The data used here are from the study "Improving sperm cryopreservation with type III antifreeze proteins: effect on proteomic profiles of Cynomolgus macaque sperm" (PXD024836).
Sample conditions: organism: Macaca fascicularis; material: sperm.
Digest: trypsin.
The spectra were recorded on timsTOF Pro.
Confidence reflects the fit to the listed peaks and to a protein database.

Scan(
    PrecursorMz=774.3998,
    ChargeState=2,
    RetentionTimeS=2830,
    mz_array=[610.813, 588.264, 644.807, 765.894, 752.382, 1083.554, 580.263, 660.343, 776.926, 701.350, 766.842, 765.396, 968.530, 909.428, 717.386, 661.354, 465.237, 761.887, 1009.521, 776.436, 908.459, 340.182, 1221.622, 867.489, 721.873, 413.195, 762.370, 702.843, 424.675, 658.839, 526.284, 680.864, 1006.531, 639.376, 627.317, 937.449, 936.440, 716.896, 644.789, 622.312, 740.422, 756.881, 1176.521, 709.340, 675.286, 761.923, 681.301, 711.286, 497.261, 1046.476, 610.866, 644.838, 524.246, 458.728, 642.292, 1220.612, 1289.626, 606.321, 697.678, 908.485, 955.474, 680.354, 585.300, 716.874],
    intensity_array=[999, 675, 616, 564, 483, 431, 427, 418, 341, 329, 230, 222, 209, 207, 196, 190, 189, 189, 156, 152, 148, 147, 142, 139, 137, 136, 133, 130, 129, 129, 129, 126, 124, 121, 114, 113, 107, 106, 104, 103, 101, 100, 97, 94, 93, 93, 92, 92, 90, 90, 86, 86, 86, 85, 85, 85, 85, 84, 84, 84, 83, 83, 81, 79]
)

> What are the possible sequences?
DLVHDTVEHELIK
ID confidence: secure

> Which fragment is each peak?
610.81 is y10²⁺; 588.26 is b10²⁺; 644.81 is b11²⁺; 765.89 is precursor-NH3²⁺; 1083.55 is y9; 580.26 is b5; 660.34 is y11²⁺; 701.35 is b12²⁺; 765.40 is precursor-H2O²⁺; 968.53 is y8; 909.43 is b8; 465.24 is b4; 867.49 is y7; 762.37 is b7-H2O; 639.38 is y5; 716.90 is y12²⁺; 1046.48 is b9; 1220.61 is y10

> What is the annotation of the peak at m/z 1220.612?
The ion at m/z 1220.612 is y10, corresponding to the last 10 residues (HDTVEHELIK), charge 1+.

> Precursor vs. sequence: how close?
A theoretical m/z of 774.4068 puts the error at -9.1 ppm.

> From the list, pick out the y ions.
y5, y7, y8, y9, y10, y11 and y12.